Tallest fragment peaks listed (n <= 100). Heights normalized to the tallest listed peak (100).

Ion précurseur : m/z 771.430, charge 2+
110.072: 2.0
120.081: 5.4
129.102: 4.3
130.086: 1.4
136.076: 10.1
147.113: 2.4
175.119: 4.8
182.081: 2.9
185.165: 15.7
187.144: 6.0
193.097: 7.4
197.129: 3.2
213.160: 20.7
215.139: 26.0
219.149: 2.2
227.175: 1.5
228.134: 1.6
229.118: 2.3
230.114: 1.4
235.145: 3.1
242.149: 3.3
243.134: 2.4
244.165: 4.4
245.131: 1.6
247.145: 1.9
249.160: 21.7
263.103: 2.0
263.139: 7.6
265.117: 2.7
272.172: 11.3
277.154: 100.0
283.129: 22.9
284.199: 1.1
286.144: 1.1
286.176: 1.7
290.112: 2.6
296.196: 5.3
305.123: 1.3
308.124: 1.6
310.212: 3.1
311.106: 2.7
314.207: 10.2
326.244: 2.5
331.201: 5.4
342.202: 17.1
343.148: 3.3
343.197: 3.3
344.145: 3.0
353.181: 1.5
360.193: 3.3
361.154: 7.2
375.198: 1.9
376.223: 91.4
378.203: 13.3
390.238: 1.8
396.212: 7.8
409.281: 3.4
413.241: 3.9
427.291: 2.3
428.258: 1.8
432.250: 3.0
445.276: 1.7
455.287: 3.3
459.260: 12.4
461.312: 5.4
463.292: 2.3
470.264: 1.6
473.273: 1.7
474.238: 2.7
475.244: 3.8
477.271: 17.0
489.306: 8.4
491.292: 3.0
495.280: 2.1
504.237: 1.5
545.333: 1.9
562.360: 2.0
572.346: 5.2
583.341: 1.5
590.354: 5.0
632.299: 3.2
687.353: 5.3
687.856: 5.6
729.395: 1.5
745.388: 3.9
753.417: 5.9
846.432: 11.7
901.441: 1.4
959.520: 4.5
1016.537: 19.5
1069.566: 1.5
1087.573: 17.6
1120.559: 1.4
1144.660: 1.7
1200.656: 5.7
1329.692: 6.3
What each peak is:
y1 +R: 175.119
y3 +AE: 375.198
y4 +E: 504.237
y5 +Q: 632.299
y6 +L: 745.388
y7 +T: 846.432
y8 +L: 959.520
y9 +G: 1016.537
y10 +A: 1087.573
y11 +I: 1200.656
y12 +E: 1329.692
b2 +IV: 213.160
b3 +E: 342.202
b4 +I: 455.287
b6 +AG: 583.341
y10-H2O: 1069.566
a2: 185.165
a3: 314.207
a4: 427.291
internal-IAG: 242.149
internal-TLQ: 343.197
internal-VEIA: 413.241
Sequence: IVEIAGLTLQEAER
P(correct): 99%
Lower-ranked matches: none found
Modified residues: none
Elemental formula: C67H116N18O23
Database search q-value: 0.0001
From protein: Protein unc-45 homolog B (PSYICH_LOCUS8269, A0A9P0G9S0)
Protein positions: 904-917

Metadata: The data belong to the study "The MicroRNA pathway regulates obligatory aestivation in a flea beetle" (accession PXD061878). Taxonomy: Psylliodes chrysocephalus. Conditions of this sample: material: whole body, adult females (pool of 4). The digesting enzyme was trypsin. The spectra come from Q Exactive, and fragmentation was by HCD.